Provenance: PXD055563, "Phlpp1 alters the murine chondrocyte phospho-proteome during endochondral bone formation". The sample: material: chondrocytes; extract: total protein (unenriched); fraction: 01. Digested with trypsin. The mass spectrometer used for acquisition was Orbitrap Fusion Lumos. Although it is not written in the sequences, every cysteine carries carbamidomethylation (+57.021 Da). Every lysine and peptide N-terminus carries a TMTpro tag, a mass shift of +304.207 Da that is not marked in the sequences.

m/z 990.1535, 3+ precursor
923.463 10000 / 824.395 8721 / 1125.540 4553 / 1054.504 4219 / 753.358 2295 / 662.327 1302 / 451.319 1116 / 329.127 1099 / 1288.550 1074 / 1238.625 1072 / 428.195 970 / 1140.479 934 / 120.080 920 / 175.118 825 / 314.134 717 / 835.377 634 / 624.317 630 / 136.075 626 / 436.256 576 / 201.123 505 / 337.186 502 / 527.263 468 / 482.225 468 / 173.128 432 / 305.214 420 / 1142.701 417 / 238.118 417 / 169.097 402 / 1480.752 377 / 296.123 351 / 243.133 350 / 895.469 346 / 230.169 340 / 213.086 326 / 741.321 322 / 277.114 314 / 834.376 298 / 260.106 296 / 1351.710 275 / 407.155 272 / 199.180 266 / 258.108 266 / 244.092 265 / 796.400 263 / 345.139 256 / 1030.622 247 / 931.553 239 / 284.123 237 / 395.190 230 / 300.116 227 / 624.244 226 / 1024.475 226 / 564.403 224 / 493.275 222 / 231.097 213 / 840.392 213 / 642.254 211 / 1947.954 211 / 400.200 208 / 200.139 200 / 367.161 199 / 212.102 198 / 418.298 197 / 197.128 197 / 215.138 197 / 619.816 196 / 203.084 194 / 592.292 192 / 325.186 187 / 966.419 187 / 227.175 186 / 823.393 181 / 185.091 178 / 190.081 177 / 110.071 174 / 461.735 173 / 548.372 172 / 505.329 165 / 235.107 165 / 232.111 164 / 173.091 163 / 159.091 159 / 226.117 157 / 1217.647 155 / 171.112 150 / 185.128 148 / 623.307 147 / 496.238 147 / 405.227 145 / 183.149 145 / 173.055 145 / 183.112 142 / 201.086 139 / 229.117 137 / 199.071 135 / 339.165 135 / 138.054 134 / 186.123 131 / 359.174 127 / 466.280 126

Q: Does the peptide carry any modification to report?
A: No.

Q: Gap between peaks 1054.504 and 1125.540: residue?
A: The gap equals 71.036 and corresponds to alanine (A), which has a residue mass of 71.037.

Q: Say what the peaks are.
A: int PA 169.10; int AV 171.11; y2-NH3+ 173.06; int AT 173.09; int SL-CO 173.13; int SL-H2O 183.11; int PD-CO 185.09; int AL 185.13; y2+ 190.08; int LL-CO 199.18; int EA 201.09; int SL 201.12; int MA 203.08; int PD 213.09; int LE-CO 215.14; int LL 227.18; int CV-CO 232.11; int LE 243.13; int CV 260.11; y3+ 277.11; int TPD-H2O 296.12; whole tag 305.21; int TPD 314.13; int PAC 329.13; int CVV 359.17; int PACV 428.20; b1+ 436.26; int PDTPA 482.23; b2+ 493.28; int PACVV 527.26; b3+ 624.32; int PDTPAC 642.25; b4+ 753.36; a5+ 796.40; b5+ 824.40; a6+ 895.47; b6+ 923.46; b7+ 1054.50; b8+ 1125.54; b9+ 1238.63; b10+ 1351.71; b11+ 1480.75; b16-H2O+ 1947.95

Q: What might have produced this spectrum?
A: MGMEAVMALLEATPDTPACVVSLSGN (firm)

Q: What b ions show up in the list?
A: b1, b2, b3, b4, b5, b6, b7, b8, b9, b10 and b11.